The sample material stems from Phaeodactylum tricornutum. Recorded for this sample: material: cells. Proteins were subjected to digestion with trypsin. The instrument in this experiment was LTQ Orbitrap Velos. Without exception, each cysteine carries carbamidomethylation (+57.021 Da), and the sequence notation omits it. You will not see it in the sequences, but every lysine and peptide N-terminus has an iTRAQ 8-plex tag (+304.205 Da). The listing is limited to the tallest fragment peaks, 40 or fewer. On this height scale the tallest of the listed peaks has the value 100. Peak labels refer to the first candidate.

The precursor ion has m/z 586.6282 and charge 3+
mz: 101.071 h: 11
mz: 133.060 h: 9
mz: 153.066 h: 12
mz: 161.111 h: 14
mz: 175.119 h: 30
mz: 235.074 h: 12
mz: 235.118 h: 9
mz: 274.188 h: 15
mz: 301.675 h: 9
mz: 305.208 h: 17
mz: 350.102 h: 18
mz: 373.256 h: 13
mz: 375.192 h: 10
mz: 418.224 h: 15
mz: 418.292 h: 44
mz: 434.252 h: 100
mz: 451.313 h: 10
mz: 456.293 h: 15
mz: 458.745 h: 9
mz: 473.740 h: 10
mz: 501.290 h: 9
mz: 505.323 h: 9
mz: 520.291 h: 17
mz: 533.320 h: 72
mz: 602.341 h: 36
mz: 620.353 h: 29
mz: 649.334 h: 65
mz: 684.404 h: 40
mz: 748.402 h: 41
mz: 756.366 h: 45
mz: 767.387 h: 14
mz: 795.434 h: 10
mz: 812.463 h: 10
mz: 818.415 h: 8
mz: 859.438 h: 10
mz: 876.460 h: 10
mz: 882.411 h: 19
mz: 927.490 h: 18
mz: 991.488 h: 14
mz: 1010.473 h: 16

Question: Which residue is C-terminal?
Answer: Residue: arginine (R).

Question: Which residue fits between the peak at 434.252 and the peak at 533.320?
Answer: Between the peaks lies a gap of 99.068, matching valine (V), for which the residue mass is 99.068.

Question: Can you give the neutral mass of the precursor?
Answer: Mass (neutral) 1756.863 Da, computed as (m/z − 1.00728) × 3.

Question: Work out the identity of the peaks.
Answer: 101.071 -> Imm-Q, 175.119 -> y1, 235.074 -> int SM[+15.9949], 274.188 -> y2, 350.102 -> int SM[+15.9949]D, 373.256 -> y3, 434.252 -> b1, 456.293 -> y4-64, 505.323 -> a2, 520.291 -> y4, 533.320 -> b2, 602.341 -> b3-18, 620.353 -> b3, 649.334 -> y5, 684.404 -> y6-64, 748.402 -> y6, 767.387 -> b4, 812.463 -> y7-64, 818.415 -> b5-64, 859.438 -> y7-17, 876.460 -> y7, 882.411 -> b5, 927.490 -> y8-64, 991.488 -> y8, 1010.473 -> b6

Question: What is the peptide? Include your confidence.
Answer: {"EVSM[+15.9949]DQVEM[+15.9949]VVR": "secure, 99%"}

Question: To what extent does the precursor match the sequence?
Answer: The error is -0.8 ppm, given a calculated m/z of 586.6287.

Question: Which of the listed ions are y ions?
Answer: y1, y2, y3, y4, y5, y6, y7 and y8.

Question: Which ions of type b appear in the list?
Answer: b1, b2, b3, b4, b5 and b6.

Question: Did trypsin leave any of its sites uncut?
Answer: Missed cleavages: none.